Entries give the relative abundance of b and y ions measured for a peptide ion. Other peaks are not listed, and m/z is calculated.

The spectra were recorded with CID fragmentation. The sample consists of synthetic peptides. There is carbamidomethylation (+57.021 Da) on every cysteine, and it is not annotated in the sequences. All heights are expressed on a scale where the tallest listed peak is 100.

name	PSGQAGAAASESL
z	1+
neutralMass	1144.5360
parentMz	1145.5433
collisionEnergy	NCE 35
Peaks
(1048.491 8) [y12]
(1014.449 75) [b12]
(961.458 35) [y11]
(927.417 100) [b11]
(904.437 7) [y10]
(798.374 28) [b10]
(776.378 29) [y9]
(711.342 73) [b9]
(705.341 17) [y8]
(648.320 4) [y7]
(640.305 58) [b8]
(577.283 5) [y6]
(569.268 44) [b7]
(506.246 6) [y5]
(498.231 6) [b6]
(441.209 14) [b5]
(435.209 1) [y4]
(370.172 17) [b4]

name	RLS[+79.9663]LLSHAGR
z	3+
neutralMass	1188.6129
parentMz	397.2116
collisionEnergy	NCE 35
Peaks
(750.391 1) [b6]
(663.359 18) [b5]
(640.353 2) [y6]
(550.275 13) [b4]
(527.268 42) [y5]
(517.263 10) [y9^2]
(508.258 2) [b9^2]
(479.747 9) [b8^2]
(460.721 6) [y8^2]
(444.229 17) [b7^2]
(440.236 46) [y4]
(437.191 3) [b3]
(377.222 49) [y7^2]
(375.699 11) [b6^2]
(332.183 1) [b5^2]
(320.680 19) [y6^2]
(303.178 100) [y3]
(270.192 15) [b2]
(264.138 68) [y5^2]
(232.140 25) [y2]
(220.622 72) [y4^2]
(219.099 12) [b3^2]
(175.119 9) [y1]

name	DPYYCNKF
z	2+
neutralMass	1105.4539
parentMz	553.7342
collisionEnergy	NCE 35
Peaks
(941.382 37) [b7]
(894.381 44) [y6]
(813.287 13) [b6]
(731.318 100) [y5]
(699.244 18) [b5]
(568.255 72) [y4]
(539.214 26) [b4]
(496.221 55) [y7^2]
(471.195 16) [b7^2]
(447.694 86) [y6^2]
(408.224 10) [y3]
(376.150 49) [b3]
(294.181 6) [y2]
(213.087 10) [b2]
(166.086 12) [y1]

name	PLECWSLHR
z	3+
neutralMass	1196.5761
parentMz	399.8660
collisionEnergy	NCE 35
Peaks
(886.413 2) [b7]
(858.404 3) [y6]
(773.329 8) [b6]
(698.373 9) [y5]
(686.297 8) [b5]
(550.769 100) [y8^2]
(512.294 69) [y4]
(500.217 25) [b4]
(494.227 76) [y7^2]
(429.706 22) [y6^2]
(425.262 70) [y3]
(349.690 7) [y5^2]
(340.187 17) [b3]
(312.178 67) [y2]
(256.651 15) [y4^2]
(213.135 14) [y3^2]
(211.144 26) [b2]
(175.119 20) [y1]
(156.593 4) [y2^2]

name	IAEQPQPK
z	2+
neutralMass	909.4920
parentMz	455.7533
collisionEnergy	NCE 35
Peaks
(797.415 24) [y7]
(764.394 1) [b7]
(726.378 100) [y6]
(667.341 12) [b6]
(597.336 27) [y5]
(539.282 1) [b5]
(469.277 86) [y4]
(442.230 44) [b4]
(399.211 7) [y7^2]
(372.224 2) [y3]
(363.693 27) [y6^2]
(314.171 18) [b3]
(299.171 2) [y5^2]
(244.166 22) [y2]
(185.128 41) [b2]

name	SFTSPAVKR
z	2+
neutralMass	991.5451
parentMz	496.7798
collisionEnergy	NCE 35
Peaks
(818.441 2) [b8]
(758.452 91) [y7]
(690.346 3) [b7]
(657.404 60) [y6]
(570.372 100) [y5]
(520.240 2) [b5]
(473.319 10) [y4]
(453.264 10) [y8^2]
(423.187 3) [b4]
(409.724 2) [b8^2]
(402.282 8) [y3]
(379.730 70) [y7^2]
(336.155 17) [b3]
(329.206 16) [y6^2]
(303.214 8) [y2]
(285.690 36) [y5^2]
(237.163 2) [y4^2]
(235.108 33) [b2]
(175.119 11) [y1]

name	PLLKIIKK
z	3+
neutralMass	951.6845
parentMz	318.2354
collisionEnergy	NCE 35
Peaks
(678.491 3) [b6]
(629.471 6) [y5]
(565.407 3) [b5]
(501.376 24) [y4]
(452.323 48) [b4]
(428.323 91) [y7^2]
(403.797 36) [b7^2]
(388.292 48) [y3]
(371.781 100) [y6^2]
(339.749 6) [b6^2]
(324.228 30) [b3]
(283.207 39) [b5^2]
(275.208 18) [y2]
(251.192 88) [y4^2]
(226.665 27) [b4^2]
(211.144 55) [b2]
(194.650 6) [y3^2]
(147.113 21) [y1]

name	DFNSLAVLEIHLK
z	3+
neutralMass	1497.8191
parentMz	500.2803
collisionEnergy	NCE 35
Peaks
(752.466 2) [y6]
(639.382 2) [y5]
(620.322 17) [b11^2]
(618.869 100) [y11^2]
(561.848 19) [y10^2]
(518.332 4) [y9^2]
(461.790 9) [y8^2]
(426.271 1) [y7^2]
(377.146 3) [b3]
(263.103 8) [b2]

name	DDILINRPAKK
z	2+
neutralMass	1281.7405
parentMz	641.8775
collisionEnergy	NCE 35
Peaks
(1136.642 12) [b10]
(939.610 16) [y8]
(826.526 28) [y7]
(713.442 31) [y6]
(599.399 1) [y5]
(584.364 43) [y10^2]
(570.313 3) [b5]
(568.825 4) [b10^2]
(526.851 100) [y9^2]
(470.309 21) [y8^2]
(457.229 13) [b4]
(443.298 1) [y4]
(413.767 4) [y7^2]
(344.145 21) [b3]
(231.061 2) [b2]

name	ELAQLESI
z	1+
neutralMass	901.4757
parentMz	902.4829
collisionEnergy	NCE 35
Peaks
(771.388 93) [b7]
(684.356 100) [b6]
(660.356 17) [y6]
(589.319 18) [y5]
(555.314 39) [b5]
(461.261 6) [y4]
(442.230 29) [b4]
(314.171 3) [b3]

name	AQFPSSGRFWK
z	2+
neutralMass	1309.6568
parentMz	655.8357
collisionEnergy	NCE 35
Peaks
(1164.558 7) [b10]
(1111.568 18) [y9]
(978.479 5) [b9]
(964.500 84) [y8]
(867.447 8) [y7]
(831.411 4) [b8]
(780.415 4) [y6]
(693.383 4) [y5]
(636.362 1) [y4]
(620.317 6) [y10^2]
(618.288 2) [b6]
(582.783 2) [b10^2]
(556.288 100) [y9^2]
(482.754 30) [y8^2]
(480.261 2) [y3]
(434.227 2) [y7^2]
(347.171 14) [b3]
(333.192 3) [y2]
(200.103 12) [b2]